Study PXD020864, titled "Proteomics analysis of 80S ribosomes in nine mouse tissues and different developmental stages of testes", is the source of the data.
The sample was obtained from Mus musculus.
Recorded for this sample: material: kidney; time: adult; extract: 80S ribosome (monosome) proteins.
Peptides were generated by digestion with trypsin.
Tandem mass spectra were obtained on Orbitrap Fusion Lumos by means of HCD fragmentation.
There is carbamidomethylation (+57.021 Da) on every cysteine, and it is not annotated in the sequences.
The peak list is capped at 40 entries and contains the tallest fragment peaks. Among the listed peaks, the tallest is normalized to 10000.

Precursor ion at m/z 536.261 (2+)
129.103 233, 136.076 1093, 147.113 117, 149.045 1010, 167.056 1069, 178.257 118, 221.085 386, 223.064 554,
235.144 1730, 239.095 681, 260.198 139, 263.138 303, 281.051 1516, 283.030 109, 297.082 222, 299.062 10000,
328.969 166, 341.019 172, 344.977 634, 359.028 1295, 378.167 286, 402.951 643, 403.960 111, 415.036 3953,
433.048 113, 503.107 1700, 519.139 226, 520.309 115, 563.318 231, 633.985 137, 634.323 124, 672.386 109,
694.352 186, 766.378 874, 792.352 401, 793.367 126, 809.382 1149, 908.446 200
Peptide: YVDMSAK(+43.01)SK
Match probability: 0.70
Observed mass: 1070.507 Da
Ion assignments: 147.113 is y1, 563.318 is y5, 694.352 is y6, 809.382 is y7, 908.446 is y8, 263.138 is b2, 378.167 is b3, 129.103 is y1-H2O, 792.352 is y7-NH3, 235.144 is a2, 136.076 is Imm-Y